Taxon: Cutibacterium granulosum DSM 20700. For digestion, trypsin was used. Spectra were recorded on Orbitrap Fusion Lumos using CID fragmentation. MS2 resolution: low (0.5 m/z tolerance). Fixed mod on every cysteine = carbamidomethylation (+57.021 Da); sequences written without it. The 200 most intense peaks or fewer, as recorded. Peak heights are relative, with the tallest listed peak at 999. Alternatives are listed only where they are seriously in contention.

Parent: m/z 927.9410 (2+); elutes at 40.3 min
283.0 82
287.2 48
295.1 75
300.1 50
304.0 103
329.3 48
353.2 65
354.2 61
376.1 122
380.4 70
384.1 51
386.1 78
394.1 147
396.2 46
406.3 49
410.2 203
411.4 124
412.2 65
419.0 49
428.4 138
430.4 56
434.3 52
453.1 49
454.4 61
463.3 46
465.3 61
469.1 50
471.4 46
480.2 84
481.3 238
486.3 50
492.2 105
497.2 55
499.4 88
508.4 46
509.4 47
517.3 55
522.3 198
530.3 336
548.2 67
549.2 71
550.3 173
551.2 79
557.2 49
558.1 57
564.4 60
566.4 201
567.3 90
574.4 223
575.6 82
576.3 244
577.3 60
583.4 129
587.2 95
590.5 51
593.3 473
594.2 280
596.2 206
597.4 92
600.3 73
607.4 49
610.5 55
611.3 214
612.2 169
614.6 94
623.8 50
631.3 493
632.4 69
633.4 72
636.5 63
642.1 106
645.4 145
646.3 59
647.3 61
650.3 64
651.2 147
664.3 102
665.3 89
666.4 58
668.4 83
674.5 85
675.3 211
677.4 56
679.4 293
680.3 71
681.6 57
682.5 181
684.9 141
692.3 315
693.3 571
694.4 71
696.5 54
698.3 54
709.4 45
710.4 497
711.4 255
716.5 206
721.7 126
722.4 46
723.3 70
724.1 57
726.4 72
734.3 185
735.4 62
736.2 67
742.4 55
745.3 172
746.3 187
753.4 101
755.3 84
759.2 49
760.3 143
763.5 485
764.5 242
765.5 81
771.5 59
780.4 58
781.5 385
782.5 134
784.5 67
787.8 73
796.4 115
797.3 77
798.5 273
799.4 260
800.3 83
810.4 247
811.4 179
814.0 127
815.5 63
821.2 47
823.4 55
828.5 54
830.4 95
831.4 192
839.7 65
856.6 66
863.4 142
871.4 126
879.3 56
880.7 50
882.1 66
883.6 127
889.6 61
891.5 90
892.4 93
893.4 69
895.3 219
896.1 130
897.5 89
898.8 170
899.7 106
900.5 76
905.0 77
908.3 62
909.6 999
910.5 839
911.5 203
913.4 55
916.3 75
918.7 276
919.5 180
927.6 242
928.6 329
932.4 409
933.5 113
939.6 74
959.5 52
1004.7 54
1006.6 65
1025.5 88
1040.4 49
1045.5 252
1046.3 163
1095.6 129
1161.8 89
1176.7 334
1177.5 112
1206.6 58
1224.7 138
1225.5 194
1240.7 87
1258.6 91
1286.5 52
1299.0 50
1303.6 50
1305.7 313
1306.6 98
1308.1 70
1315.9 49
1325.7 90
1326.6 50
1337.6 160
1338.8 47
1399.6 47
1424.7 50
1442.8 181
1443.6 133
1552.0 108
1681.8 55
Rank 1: LPAMHEMITAETPEER
Reliability: confident
Elemental formula: C78H127N21O27S2
Matched intensity: 20%
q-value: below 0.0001
Neutral mass: 1853.867 Da
Order not fixed by the main ion series: P2-M4, P13-R16
Fragment matches:
287.2 y2-NH3
522.3 a5
530.3 y4
550.3 b5
551.2 b5 M+1
631.3 y5
632.4 y5 M+1
679.4 b6
680.3 b6 M+1
742.4 y6-H2O
760.3 y6
810.4 b7
831.4 y7
871.4 y15++
932.4 y8
933.5 y8 M+1
1006.6 b9-H2O
1045.5 y9
1046.3 y9 M+1
1095.6 b10
1176.7 y10
1177.5 y10 M+1
1206.6 b11-H2O
1224.7 b11
1305.7 y11
1306.6 y11 M+1
1325.7 b12
1326.6 b12 M+1
1424.7 y12-H2O
1442.8 y12
1443.6 y12 M+1